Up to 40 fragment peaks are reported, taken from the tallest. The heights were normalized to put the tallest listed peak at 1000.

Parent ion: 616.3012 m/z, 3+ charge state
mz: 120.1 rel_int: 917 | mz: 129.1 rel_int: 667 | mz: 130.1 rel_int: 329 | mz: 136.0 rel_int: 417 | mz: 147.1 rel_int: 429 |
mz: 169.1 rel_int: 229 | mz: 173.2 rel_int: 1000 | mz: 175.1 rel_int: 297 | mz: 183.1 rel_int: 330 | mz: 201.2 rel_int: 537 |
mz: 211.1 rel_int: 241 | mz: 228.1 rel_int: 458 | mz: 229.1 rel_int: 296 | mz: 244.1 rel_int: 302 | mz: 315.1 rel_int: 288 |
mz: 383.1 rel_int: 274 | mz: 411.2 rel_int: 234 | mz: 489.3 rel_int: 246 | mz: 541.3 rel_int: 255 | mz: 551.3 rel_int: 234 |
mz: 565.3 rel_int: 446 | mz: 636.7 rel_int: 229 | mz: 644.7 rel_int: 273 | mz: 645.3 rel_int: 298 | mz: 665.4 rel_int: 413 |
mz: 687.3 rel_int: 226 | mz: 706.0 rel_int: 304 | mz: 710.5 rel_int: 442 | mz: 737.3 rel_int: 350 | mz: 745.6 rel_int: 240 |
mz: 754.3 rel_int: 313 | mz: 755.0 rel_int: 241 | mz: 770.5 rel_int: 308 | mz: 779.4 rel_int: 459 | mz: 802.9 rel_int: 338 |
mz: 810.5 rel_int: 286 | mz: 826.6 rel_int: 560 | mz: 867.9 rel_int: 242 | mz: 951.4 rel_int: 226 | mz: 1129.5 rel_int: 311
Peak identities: 129.1 -> y1-H2O; 136.0 -> immonium Y; 147.1 -> y1; 211.1 -> b2-NH3; 228.1 -> b2; 411.2 -> b4-NH3; 541.3 -> b5-H2O; 551.3 -> y4; 645.3 -> y11 2+; 710.5 -> y12 2+; 737.3 -> y6; 810.5 -> y14 2+; 951.4 -> y8
Suggested sequence: LNEAMSSYDVADKLYK [0.99]
Modifications: none | Chemical formula: C81H127N19O28S | Cleavages seen: 7 of 15 | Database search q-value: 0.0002 | Source protein: Ctr9, isoform A (Ctr9, Q7K0X3) | Location: 506-521 | Taxon: Drosophila melanogaster | Neutral mass: 1845.882 Da | Residues the ladder does not order: L1-N2, E3-A4, S6-Y8, D9-V10, A11-D12, K13-Y15

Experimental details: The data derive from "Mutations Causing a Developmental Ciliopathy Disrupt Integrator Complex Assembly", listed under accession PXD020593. Species in the dataset: Drosophila melanogaster and Homo sapiens. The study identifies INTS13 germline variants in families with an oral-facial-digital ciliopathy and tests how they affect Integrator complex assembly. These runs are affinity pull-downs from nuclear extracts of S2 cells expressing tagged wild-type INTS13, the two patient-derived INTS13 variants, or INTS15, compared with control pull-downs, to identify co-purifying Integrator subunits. Sample details: strain: S2. The peptides come from proteins digested with trypsin. Instrument for these spectra: Orbitrap Fusion. Fragments were measured at unit resolution, so match them within 0.5 m/z.